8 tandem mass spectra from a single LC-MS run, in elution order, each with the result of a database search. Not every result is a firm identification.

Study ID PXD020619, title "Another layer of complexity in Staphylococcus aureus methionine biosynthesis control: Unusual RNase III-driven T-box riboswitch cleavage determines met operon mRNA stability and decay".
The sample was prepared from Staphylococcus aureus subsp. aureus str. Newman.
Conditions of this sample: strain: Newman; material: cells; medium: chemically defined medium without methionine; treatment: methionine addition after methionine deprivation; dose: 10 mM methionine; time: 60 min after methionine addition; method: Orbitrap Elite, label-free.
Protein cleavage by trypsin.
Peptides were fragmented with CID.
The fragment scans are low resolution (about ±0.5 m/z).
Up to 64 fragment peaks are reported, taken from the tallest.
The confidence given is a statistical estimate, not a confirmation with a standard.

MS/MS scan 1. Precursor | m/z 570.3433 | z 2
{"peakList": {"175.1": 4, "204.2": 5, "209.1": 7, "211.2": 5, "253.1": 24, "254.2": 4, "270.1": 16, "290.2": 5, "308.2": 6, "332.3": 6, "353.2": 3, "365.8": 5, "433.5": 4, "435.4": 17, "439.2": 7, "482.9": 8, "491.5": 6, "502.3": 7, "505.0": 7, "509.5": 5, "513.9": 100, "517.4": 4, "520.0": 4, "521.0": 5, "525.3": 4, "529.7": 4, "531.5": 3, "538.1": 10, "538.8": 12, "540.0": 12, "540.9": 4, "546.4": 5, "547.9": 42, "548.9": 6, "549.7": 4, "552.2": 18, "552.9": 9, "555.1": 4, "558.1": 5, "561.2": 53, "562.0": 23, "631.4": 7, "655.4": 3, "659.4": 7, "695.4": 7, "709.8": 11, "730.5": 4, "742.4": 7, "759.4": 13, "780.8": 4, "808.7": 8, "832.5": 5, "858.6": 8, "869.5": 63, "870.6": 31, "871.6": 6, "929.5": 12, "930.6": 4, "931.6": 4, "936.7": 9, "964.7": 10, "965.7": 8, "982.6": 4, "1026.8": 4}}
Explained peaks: no ion series assigned
Call: unidentified

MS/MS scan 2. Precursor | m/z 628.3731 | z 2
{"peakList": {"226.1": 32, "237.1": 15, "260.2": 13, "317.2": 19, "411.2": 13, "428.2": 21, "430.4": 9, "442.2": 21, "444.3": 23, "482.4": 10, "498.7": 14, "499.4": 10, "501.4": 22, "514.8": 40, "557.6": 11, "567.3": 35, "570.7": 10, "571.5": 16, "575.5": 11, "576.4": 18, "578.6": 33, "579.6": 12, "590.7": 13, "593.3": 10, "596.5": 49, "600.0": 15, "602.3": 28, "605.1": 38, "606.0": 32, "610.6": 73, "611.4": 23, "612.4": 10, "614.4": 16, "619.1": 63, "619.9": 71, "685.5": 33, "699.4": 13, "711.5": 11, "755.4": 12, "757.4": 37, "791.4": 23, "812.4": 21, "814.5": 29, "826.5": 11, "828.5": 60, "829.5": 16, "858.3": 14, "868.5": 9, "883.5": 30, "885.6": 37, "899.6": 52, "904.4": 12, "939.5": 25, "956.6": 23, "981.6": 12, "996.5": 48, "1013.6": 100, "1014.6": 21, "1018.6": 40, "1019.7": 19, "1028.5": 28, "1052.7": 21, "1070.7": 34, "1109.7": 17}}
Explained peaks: 260.2: y2, 444.3: y4, 757.4: y7, 828.5: y8, 899.6: y9, 1013.6: y10, 571.5: y11^2, 428.2: b4, 499.4: b5, 699.4: b7, 812.4: b8, 883.5: b9, 996.5: b10, 1109.7: b11, 226.1: b2-17, 411.2: b4-17, 619.1: parent-18^2, 829.5: y8 isotope, 1014.6: y10 isotope
Call: [+57.0215]-GKNAAEAIAILK
P(correct): 50%
Competing matches: GK[+57.0215]NAAEAIAILK (prob. 20%)
The doubt is over which residue is modified.

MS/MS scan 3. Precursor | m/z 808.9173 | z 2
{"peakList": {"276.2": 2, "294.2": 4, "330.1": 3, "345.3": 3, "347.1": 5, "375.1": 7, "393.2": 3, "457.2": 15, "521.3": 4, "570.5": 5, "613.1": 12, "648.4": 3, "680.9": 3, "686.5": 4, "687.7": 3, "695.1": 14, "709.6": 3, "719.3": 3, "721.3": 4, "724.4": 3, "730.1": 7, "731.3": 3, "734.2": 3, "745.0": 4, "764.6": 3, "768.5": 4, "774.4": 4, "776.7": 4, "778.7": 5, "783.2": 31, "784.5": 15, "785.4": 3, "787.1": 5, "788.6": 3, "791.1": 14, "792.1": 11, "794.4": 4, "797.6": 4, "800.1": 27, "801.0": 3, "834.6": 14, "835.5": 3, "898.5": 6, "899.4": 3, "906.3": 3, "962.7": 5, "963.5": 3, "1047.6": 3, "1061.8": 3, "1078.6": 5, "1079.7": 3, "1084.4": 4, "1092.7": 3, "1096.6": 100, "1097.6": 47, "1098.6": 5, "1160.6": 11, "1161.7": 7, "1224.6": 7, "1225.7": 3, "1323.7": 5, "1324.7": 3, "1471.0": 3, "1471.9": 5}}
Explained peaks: 294.2: y2, 457.2: y3, 570.5: y4, 783.2: y6, 898.5: y7, 1096.6: y9, 1224.6: y10, 613.1: y10^2, 686.5: y11^2, 393.2: b4, 521.3: b5, 719.3: b7, 834.6: b8, 1047.6: b10, 1160.6: b11, 1323.7: b12, 276.2: y2-18, 1078.6: y9-18, 375.1: b4-18, 800.1: parent-18^2, 835.5: b8 isotope, 899.4: y7 isotope, 1097.6: y9 isotope, 1161.7: b11 isotope, 1225.7: y10 isotope, 1324.7: b12 isotope
Call: ASSFKPTN[+0.9840]NVIYFK
P(correct): 95%
Cleavages seen: 8 of 13
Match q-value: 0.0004

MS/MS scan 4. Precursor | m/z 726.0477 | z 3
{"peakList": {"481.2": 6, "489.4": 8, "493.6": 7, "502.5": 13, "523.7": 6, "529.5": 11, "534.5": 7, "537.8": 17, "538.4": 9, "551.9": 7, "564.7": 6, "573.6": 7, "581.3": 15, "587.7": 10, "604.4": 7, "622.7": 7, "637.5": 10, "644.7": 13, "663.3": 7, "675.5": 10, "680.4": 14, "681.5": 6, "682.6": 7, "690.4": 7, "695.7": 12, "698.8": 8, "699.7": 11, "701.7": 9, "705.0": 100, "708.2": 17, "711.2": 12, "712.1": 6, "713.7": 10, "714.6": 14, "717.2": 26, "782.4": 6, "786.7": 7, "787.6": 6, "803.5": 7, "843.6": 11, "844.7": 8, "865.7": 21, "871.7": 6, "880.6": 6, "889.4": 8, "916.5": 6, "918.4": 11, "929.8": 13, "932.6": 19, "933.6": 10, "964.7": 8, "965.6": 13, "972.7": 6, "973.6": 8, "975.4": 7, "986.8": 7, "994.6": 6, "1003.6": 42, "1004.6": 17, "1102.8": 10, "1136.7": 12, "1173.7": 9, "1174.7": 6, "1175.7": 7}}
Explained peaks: 489.4: y4, 604.4: y5, 675.5: y6, 803.5: y7, 932.6: y8, 1102.8: y10, 551.9: y10^2, 644.7: y12^2, 865.7: y16^2, 929.8: y17^2, 663.3: b5, 889.4: b7, 502.5: y9^2 or b8^2, 587.7: y11^2 or b10^2, 1003.6: y9 or b8, 1173.7: y11 or b10, 933.6: y8 isotope
Call: [+57.0215]-M[+15.9949]NKTDLINAVAEQADLTKK
P(correct): 70%

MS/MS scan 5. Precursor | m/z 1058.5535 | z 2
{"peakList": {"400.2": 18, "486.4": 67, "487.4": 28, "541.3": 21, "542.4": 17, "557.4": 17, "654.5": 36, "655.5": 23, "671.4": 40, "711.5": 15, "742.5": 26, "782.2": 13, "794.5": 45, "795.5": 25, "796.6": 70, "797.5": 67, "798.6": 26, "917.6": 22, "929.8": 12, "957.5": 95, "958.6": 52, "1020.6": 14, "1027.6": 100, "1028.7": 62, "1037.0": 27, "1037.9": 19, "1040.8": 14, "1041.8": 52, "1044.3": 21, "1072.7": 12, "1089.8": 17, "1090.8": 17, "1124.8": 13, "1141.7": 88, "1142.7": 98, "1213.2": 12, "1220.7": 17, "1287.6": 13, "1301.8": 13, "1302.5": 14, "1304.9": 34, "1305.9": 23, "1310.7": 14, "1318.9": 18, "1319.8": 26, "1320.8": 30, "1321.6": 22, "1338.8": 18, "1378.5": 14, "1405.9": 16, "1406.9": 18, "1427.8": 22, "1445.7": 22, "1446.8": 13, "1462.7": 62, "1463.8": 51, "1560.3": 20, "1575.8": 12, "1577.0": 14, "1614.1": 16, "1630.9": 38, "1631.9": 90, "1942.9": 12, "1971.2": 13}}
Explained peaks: 486.4: y4, 557.4: y5, 671.4: y6, 742.5: y7, 1027.6: y10, 1141.7: y11, 1304.9: y12, 1462.7: y14, 1575.8: y15, 541.3: b4, 654.5: b5, 711.5: b6, 1287.6: b11, 1630.9: b15, 794.5: b7-18, 957.5: b8-18, 1427.8: b13-18, 1445.7: b13 or y14-17, 487.4: y4 isotope, 958.6: b8-18 isotope, 1028.7: y10 isotope, 1305.9: y12 isotope, 1463.8: y14 isotope
Call: [+57.0215]-IIEQIGTYNPTSANAPEIK
P(correct): 65%
Competing matches: IIE[+57.0215]QIGTYNPTSANAPEIK (prob. 5%)
The doubt is over which residue is modified.

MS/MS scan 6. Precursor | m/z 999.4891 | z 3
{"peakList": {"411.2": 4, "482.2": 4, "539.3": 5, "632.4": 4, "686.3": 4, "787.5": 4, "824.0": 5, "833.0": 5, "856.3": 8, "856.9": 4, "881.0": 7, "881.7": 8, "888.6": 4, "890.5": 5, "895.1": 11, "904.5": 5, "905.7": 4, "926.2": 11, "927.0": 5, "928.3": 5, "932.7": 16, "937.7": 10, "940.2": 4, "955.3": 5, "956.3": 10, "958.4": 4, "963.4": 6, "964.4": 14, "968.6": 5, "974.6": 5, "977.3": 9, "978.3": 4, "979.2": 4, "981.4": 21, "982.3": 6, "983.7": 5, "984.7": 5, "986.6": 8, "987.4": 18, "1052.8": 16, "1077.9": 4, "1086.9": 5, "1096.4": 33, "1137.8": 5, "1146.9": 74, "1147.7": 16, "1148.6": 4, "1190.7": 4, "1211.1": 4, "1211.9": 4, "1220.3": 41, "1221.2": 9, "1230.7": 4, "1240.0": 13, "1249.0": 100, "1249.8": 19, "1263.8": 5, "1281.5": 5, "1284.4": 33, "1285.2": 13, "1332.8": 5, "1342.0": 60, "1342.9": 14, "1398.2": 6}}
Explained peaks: 890.5: y8, 1263.8: y11, 632.4: y11^2, 881.0: y16^2, 937.7: y17^2, 1052.8: y19^2, 1096.4: y20^2, 1146.9: y21^2, 1220.3: y22^2, 1249.0: y23^2, 1284.4: y24^2, 1342.0: y25^2, 895.1: y25^3, 1398.2: y26^2, 932.7: y26^3, 956.3: y27^3, 411.2: b4-18, 482.2: b5-18, 539.3: b6-18, 686.3: b7-18, 1240.0: y23-18^2 or y23-17^2
Call: EAIDAGFTSVMIDASHSPFEENVATTKK selected as M+1
P(correct): 90%
Cleavages seen: 13 of 27
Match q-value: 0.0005

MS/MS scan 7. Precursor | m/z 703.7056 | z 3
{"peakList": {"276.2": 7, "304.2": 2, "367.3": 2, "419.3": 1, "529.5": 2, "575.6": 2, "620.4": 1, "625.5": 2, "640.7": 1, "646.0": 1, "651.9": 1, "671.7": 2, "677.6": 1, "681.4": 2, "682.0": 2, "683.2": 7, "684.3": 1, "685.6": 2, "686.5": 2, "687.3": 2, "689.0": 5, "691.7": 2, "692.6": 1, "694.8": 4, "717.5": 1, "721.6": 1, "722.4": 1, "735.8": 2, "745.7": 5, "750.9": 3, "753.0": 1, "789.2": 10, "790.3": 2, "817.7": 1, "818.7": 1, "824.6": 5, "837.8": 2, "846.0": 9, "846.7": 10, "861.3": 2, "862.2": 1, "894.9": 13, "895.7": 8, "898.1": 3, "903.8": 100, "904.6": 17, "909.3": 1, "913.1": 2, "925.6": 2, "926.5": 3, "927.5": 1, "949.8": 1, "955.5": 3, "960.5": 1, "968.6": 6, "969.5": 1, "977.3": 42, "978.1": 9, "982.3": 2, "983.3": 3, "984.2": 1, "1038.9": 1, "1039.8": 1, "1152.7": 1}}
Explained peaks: 745.7: y13^2, 789.2: y14^2, 846.0: y15^2, 977.3: y17^2, 304.2: b2, 689.0: b12-18^2, 276.2: a2, 903.8: y16^2 or b16^2
Call: [+57.0215]-VFDNSQLVAEYAADIIRK
P(correct): 85%
Cleavages seen: 5 of 17
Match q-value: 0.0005

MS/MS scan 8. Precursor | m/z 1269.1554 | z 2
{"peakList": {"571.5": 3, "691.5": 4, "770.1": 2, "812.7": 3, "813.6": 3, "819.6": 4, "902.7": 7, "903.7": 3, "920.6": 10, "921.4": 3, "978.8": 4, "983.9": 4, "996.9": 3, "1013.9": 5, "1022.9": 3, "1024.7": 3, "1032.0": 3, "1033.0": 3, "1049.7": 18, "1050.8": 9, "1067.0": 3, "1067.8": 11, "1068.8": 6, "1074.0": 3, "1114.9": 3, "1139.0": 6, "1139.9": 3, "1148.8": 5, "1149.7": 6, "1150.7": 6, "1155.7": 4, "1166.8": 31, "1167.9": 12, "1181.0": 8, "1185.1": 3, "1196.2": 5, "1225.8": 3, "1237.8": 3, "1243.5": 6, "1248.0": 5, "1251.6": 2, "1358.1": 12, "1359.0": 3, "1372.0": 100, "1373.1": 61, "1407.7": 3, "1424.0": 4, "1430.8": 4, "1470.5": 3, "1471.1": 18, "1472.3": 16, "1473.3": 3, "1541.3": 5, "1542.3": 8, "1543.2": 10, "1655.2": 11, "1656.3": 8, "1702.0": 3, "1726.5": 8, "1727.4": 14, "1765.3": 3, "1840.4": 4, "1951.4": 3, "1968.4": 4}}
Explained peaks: 1013.9: y9, 1114.9: y10, 1372.0: y12, 1471.1: y13, 691.5: b5, 819.6: b6, 920.6: b7, 1067.8: b8, 1166.8: b9, 1424.0: b11, 996.9: y9-17, 902.7: b7-18, 1049.7: b8-18, 1148.8: b9-18, 1149.7: b9-17, 921.4: b7 isotope, 1068.8: b8 isotope, 1167.9: b9 isotope, 1373.1: y12 isotope, 1472.3: y13 isotope
Call: [+57.0215]-LYIDEQTFVPC[+57.0215]TPLGIMEILK
P(correct): 30%